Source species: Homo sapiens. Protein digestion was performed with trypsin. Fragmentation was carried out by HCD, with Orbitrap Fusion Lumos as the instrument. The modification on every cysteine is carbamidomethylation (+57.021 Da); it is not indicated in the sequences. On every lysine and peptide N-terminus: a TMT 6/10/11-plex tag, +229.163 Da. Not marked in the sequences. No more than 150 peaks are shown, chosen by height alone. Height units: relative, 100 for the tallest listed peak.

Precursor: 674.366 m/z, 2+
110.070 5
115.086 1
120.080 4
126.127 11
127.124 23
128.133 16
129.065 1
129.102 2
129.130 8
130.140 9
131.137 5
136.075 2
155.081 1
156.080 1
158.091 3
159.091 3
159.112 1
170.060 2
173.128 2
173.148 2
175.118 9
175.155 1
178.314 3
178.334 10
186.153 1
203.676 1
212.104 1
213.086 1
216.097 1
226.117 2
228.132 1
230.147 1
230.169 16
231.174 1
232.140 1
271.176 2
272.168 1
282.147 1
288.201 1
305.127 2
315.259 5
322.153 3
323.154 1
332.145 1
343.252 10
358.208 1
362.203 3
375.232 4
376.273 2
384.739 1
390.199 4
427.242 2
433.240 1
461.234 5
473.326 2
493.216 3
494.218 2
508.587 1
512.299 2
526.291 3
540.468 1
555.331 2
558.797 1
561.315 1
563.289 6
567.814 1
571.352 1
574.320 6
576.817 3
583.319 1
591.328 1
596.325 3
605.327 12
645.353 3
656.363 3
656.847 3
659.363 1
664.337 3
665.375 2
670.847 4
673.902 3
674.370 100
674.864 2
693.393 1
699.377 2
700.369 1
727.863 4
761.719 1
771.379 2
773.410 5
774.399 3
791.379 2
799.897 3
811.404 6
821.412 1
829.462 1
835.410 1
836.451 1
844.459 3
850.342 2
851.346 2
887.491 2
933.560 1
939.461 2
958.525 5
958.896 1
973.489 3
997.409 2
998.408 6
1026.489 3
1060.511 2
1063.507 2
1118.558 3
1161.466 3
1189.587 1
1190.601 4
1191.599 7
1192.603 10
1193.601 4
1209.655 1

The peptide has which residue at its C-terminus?
Arginine [R].

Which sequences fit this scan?
CAIAQAESLR (firm, 99%)

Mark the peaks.
126.127 -> tag reporter | 127.124 -> tag reporter | 128.133 -> tag reporter | 129.130 -> tag reporter | 130.140 -> tag reporter | 131.137 -> tag reporter | 158.091 -> y1-17 | 175.118 -> y1 | 230.169 -> tag ion | 231.174 -> tag ion iso1 | 271.176 -> y2-17 | 288.201 -> y2 | 358.208 -> y3-17 | 362.203 -> a1 | 375.232 -> y3 | 390.199 -> b1 | 433.240 -> a2 | 461.234 -> b2 | 574.320 -> b3 | 645.353 -> b4 | 773.410 -> b5 | 774.399 -> y7 | 844.459 -> b6 | 887.491 -> y8 | 958.525 -> y9 | 973.489 -> b7 | 1060.511 -> b8

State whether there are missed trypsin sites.
None were missed.